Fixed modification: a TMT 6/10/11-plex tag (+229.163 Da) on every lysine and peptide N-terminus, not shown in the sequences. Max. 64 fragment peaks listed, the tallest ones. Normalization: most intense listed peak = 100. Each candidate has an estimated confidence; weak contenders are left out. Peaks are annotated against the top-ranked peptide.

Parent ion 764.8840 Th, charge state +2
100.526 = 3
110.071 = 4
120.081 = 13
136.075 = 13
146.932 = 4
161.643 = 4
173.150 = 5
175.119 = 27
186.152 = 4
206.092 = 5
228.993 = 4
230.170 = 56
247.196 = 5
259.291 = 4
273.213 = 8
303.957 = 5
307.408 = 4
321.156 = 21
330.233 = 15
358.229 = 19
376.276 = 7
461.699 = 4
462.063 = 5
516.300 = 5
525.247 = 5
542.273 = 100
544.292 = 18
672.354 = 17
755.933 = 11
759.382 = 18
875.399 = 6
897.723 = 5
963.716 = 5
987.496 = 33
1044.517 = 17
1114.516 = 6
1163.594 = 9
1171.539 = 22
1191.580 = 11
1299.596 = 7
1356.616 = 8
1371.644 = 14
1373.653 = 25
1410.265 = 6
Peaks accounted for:
- y1, 175.119
- y4, 542.273
- y9, 1114.516
- y10, 1171.539
- b1, 358.229
- b3, 544.292
- b4, 672.354
- b5, 759.382
- b7, 987.496
- b8, 1044.517
- b9, 1191.580
- y2-NH3, 321.156
- y4-NH3, 525.247
- a1, 330.233
- a3, 516.300
- a9, 1163.594
- immonium F, 120.081
- immonium Y, 136.075
- intact tag, 230.170
Sequence: QGEQSLDGFYR
P(correct): 99%
Modifications: only the fixed ones
Molecular formula: C64[13C]4H102N17[15N]O22
Calculated mass: 1527.7521 Da
Backbone bonds with an ion: 9 of 10
Taxon: Canis lupus
Residues whose order the peaks leave open: L6-D7

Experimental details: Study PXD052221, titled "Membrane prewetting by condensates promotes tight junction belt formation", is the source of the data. The biological source of the sample is Canis lupus familiaris. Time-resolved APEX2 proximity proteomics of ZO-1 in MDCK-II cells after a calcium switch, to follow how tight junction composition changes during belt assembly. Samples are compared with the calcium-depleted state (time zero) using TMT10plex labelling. Experimental condition: strain: MDCK-II. The protein sample was treated with trypsin for digestion. The measurements were made on Orbitrap Fusion Lumos.